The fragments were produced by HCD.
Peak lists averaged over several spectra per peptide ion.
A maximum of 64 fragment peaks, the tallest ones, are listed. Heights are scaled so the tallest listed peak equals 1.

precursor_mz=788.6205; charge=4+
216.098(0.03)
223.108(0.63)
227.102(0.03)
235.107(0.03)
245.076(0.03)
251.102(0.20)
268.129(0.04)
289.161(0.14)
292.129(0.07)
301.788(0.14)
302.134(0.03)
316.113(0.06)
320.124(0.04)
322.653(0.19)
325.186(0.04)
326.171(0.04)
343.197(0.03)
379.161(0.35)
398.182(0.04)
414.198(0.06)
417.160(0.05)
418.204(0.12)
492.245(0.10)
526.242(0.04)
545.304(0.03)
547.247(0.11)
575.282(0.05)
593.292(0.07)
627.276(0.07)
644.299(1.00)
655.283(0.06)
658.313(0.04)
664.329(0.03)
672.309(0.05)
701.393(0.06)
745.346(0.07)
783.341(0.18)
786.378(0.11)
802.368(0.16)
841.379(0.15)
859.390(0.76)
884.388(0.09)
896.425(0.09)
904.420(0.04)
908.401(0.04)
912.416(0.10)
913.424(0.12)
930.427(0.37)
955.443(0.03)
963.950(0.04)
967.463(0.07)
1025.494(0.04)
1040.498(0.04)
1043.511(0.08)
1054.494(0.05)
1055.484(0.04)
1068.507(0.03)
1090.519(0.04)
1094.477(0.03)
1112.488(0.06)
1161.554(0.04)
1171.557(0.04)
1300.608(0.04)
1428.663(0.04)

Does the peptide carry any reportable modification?
Nope.

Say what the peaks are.
y2+: 289.161
y3+: 418.204
y4+: 547.247
y5+: 644.299
y5++: 322.653
y6+: 745.346
y7+: 802.368
y8+: 859.390
y9+: 930.427
y10+: 1043.511
y12+: 1300.608
y13+: 1428.663
y16++: 913.424
y17++: 963.950
b2+: 251.102
b3+: 379.161
b4+: 492.245
b5+: 593.292
b6+: 664.329
b8+: 908.401
b10+: 1112.488
y5-NH3+: 627.276
y8-H2O+: 841.379
y9-H2O+: 912.416
y10-H2O+: 1025.494
y16-H2O++: 904.420
y17-NH3++: 955.443
y19-NH3++: 1040.498
b5-H2O+: 575.282
b10-H2O+: 1094.477
a2+: 223.108
internal GGT: 216.098
internal PE: 227.102
internal ED: 245.076
internal YQ: 292.129
internal TAE: 302.134
internal AED: 316.113
internal DFG: 320.124
internal QLT-H2O: 325.186
internal QLT: 343.197
internal PYH: 398.182
internal TAED: 417.160
internal PYHQ: 526.242
internal PYHQE: 655.283
internal PYHQEQ: 783.341

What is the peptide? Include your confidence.
SYQLTAEDFGLTPYHQEQLAGGTPEENR [99%]

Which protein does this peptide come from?
Bifunctional protein TrpGD (trpGD, P00904), residues 442 to 469.